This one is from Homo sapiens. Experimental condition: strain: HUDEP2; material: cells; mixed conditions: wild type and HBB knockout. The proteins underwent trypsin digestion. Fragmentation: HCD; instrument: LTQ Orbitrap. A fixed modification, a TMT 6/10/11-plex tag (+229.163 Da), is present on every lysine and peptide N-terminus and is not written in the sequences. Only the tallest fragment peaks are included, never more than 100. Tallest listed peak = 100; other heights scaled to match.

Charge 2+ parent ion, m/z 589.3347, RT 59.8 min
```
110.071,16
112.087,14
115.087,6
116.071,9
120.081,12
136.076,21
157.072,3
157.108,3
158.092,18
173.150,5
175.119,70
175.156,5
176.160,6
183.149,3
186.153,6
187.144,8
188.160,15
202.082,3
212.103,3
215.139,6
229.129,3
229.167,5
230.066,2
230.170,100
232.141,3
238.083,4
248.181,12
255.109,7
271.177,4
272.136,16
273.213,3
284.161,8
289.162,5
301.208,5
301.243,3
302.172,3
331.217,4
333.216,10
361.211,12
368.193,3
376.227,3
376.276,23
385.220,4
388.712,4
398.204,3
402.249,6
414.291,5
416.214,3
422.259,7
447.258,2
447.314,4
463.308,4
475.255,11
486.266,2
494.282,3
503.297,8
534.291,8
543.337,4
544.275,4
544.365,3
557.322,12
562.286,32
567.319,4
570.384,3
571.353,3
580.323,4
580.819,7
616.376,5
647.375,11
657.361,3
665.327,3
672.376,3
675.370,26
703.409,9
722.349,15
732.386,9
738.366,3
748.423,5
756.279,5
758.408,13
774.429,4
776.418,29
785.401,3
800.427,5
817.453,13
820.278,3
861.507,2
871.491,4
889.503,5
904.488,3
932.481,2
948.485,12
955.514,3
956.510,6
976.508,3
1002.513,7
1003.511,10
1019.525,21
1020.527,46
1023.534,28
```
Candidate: MNSLTLNR [99%]
Modifications: only the fixed ones
Theoretical neutral mass: 1176.6488 Da
Cleavages seen: 7 of 7
Protein match: Conserved oligomeric Golgi complex subunit 8 (COG8, Q96MW5)
Protein positions: 141-148
Neutral mass: 1176.655 Da
Annotated peaks: imm. R-NH3 = 112.087 | y1-H2O = 157.108 | y1-NH3 = 158.092 | y1 = 175.119 | intact tag = 230.170 | y2-NH3 = 272.136 | internal-SLT-H2O = 284.161 | y2 = 289.162 | internal-SLT = 302.172 | a1 = 333.216 | b1 = 361.211 | y3-NH3 = 385.220 | y3 = 402.249 | internal-NSLT = 416.214 | a2 = 447.258 | b2 = 475.255 | y4-NH3 = 486.266 | y4 = 503.297 | a3 = 534.291 | b3-H2O = 544.275 | b3 = 562.286 | precursor-H2O++ = 580.323 | precursor-NH3++ = 580.819 | y5 = 616.376 | a4 = 647.375 | b4-H2O = 657.361 | b4 = 675.370 | y6 = 703.409 | a5 = 748.423 | b5-H2O = 758.408 | b5 = 776.418 | y7-NH3 = 800.427 | y7 = 817.453 | a6 = 861.507 | b6-H2O = 871.491 | b6 = 889.503